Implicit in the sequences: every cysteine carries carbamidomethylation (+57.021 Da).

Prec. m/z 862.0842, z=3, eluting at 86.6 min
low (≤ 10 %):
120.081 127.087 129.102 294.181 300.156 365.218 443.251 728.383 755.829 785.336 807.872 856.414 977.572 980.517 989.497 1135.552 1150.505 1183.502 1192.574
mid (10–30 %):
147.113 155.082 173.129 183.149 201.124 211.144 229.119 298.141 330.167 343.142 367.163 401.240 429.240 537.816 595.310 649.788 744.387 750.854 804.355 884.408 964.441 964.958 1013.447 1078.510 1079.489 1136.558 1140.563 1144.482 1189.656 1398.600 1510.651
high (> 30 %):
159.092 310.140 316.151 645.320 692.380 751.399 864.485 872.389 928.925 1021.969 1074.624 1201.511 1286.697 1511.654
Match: VTDLLDAIEDMDLCHVVPSDQAK
Confidence in the match: firm, 99%
PTMs: only the fixed ones | Molecular formula: C109H178N28O40S2 | Calculated mass: 2583.2197 Da | Matched intensity: 39% | Cleavages seen: 13 of 22 | Protein match: Yae1 domain containing 1 (Yae1d1, Q9DAY6) | Position in protein: 129-151
Assignments: y1-H2O+ (129.102) | y1+ (147.113) | a2+ (173.129) | b2+ (201.124) | b3-H2O+ (298.141) | LDA internal (300.156) | b3+ (316.151) | TDL internal (330.167) | a4+ (401.240) | b4+ (429.240) | TDLL internal (443.251) | y6+ (645.320) | b7+ (728.383) | y7+ (744.387) | y14++ (807.872) | parent-NH3+++ (856.414) | y15++ (872.389) | y16++ (928.925) | y17++ (964.441) | y9+ (980.517) | y18-NH3++ (1013.447) | y18++ (1021.969) | y19++ (1078.510) | y10+ (1140.563) | y21++ (1192.574)

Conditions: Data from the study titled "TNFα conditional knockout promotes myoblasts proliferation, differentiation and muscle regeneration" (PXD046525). This one is from Mus musculus. Experimental condition: material: primary myoblasts; genotype: floxed control (Tnf flox); time: 2 days differentiation; extract: cytoplasmic protein fraction. The protein sample was treated with trypsin for digestion. The instrument in this experiment was Orbitrap Exploris 480; ions were fragmented by HCD.